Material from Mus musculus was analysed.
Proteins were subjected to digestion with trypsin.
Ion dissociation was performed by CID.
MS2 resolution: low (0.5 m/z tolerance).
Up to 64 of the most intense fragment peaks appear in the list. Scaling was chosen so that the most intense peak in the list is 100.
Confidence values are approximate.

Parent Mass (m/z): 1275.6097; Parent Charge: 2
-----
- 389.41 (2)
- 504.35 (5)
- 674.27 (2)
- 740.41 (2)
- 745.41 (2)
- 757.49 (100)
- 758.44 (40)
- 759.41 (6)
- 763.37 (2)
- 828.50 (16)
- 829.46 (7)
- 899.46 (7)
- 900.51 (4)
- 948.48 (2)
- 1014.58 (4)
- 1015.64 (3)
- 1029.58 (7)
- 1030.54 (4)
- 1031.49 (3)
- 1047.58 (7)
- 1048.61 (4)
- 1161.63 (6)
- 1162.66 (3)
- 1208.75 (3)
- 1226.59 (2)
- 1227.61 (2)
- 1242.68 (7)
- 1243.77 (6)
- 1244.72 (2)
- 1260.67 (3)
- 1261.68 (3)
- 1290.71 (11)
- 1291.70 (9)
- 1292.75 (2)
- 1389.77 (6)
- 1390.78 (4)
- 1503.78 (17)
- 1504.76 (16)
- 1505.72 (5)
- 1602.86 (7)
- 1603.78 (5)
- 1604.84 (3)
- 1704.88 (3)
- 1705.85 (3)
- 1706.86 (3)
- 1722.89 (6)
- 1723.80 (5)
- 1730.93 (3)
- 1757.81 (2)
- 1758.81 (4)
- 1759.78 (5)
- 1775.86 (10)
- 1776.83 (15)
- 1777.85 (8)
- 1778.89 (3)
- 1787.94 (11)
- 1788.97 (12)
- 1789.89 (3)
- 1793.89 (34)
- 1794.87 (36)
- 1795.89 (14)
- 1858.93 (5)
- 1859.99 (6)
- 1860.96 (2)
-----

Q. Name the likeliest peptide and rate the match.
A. EFSSQLAGQVNVEM(+15.99)DAAPGVDLTR
Certainty: 0.99

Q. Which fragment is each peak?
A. y3 (389.41) | y4 (504.35) | y7 (757.49) | y8 (828.50) | y9 (899.46) | y10 (1014.58) | y12 (1290.71) | y14 (1503.78) | y15 (1602.86) | y16 (1730.93) | y17 (1787.94) | y18 (1858.93) | b7 (763.37) | b9 (948.48) | b10 (1047.58) | b12 (1260.67) | b16 (1722.89) | b17 (1793.89) | y7-NH3 (740.41) | b6-H2O (674.27) | b7-H2O (745.41) | b10-H2O (1029.58) | b12-H2O (1242.68) | b16-H2O (1704.88) | b17-H2O (1775.86) | b17-NH3 (1776.83) | y7+i (758.44) | y8+i (829.46) | y9+i (900.51) | y10+i (1015.64) | b10+i (1048.61) | b12+i (1261.68) | y12+i (1291.70) | y14+i (1504.76) | y15+i (1603.78) | b16+i (1723.80) | b17-NH3+i (1777.85) | y17+i (1788.97) | b17+i (1794.87) | y18+i (1859.99)

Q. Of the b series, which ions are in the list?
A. b7, b9, b10, b12, b16 and b17.

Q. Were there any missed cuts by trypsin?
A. No site was missed.

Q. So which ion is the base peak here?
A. At m/z 757.49 the ion is y7, which denotes the last 7 residues (PGVDLTR), charge 1+.

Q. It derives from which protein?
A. Keratin, type I cytoskeletal 15 (Krt15, Q61414), residues 243 to 266.